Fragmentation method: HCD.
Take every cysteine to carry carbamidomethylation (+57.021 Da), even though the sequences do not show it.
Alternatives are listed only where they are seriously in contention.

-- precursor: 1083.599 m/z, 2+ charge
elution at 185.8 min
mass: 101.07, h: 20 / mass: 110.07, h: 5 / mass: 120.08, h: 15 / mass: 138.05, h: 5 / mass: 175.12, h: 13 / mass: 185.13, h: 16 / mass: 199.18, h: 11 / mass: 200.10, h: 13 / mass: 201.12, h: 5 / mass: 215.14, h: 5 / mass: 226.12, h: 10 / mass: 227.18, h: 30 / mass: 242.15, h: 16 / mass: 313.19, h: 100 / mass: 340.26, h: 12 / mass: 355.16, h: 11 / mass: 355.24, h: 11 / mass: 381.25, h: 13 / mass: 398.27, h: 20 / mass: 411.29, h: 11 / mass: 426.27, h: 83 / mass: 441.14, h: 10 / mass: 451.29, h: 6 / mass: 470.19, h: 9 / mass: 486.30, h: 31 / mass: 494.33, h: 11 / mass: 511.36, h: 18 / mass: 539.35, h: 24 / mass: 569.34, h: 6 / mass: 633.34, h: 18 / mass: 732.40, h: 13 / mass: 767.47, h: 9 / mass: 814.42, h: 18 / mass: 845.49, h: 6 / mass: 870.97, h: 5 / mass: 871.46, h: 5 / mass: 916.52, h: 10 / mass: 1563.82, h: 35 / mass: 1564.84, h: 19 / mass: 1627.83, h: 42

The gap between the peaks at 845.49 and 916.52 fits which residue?
Gap: 71.03 | Match: alanine (A) | Residue mass: 71.04

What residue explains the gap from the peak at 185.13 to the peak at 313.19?
They sit 128.06 apart, and that matches glutamine (Q) (residue mass 128.06).

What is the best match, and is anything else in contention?
1. IAQLLPQEDLEALVM(+15.99)PTLR | almost certain, 99%

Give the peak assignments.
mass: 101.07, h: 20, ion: immonium Q / mass: 110.07, h: 5, ion: ? / mass: 120.08, h: 15, ion: ? / mass: 138.05, h: 5, ion: ? / mass: 175.12, h: 13, ion: y1 / mass: 185.13, h: 16, ion: b2 / mass: 199.18, h: 11, ion: int. LL-CO / mass: 200.10, h: 13, ion: int. AQ / mass: 201.12, h: 5, ion: ? / mass: 215.14, h: 5, ion: int. TL / mass: 226.12, h: 10, ion: int. PQ / mass: 227.18, h: 30, ion: int. LL / mass: 242.15, h: 16, ion: int. QL / mass: 313.19, h: 100, ion: b3 / mass: 340.26, h: 12, ion: ? / mass: 355.16, h: 11, ion: int. PQE / mass: 355.24, h: 11, ion: int. QLL / mass: 381.25, h: 13, ion: ? / mass: 398.27, h: 20, ion: a4 / mass: 411.29, h: 11, ion: ? / mass: 426.27, h: 83, ion: b4 / mass: 441.14, h: 10, ion: ? / mass: 451.29, h: 6, ion: ? / mass: 470.19, h: 9, ion: int. PQED / mass: 486.30, h: 31, ion: y4 / mass: 494.33, h: 11, ion: ? / mass: 511.36, h: 18, ion: a5 / mass: 539.35, h: 24, ion: b5 / mass: 569.34, h: 6, ion: y5-CH4SO / mass: 633.34, h: 18, ion: y5 / mass: 732.40, h: 13, ion: y6 / mass: 767.47, h: 9, ion: ? / mass: 814.42, h: 18, ion: y14++ / mass: 845.49, h: 6, ion: y7 / mass: 870.97, h: 5, ion: y15++ / mass: 871.46, h: 5, ion: ? / mass: 916.52, h: 10, ion: y8 / mass: 1563.82, h: 35, ion: ? / mass: 1564.84, h: 19, ion: ? / mass: 1627.83, h: 42, ion: y14

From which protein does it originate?
Serine/threonine-protein phosphatase 2A 65 kDa regulatory subunit A alpha isoform (PPP2R1A, P30153), residues 231 to 249.

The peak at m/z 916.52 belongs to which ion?
The annotation at m/z 916.52 is y8, which stands for the last 8 residues (ALVMPTLR), charge 1+.

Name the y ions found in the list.
y1, y4, y5, y6, y7, y8, y14 and y15.